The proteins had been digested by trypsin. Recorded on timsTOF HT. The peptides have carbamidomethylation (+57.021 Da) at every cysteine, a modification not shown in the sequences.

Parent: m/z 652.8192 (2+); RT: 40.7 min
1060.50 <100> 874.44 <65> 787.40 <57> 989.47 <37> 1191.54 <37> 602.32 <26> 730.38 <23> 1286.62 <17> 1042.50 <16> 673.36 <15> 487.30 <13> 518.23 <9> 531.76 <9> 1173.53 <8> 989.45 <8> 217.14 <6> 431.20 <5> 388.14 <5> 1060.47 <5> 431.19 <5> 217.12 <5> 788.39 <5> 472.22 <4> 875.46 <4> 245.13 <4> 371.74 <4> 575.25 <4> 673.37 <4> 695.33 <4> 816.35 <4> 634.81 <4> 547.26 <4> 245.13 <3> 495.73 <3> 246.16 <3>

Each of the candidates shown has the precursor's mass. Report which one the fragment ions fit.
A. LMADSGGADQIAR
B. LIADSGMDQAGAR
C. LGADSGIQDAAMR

The answer is A.

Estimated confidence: 0.99
Labelled peaks: 246.16 y2; 487.30 y4; 602.32 y5; 673.36 y6; 730.38 y7; 787.40 y8; 874.44 y9; 989.47 y10; 1060.50 y11; 1191.54 y12; 245.13 b2; 431.20 b4; 518.23 b5; 575.25 b6; 1042.50 y11-H2O; 1173.53 y12-H2O; 217.14 a2; 547.26 a6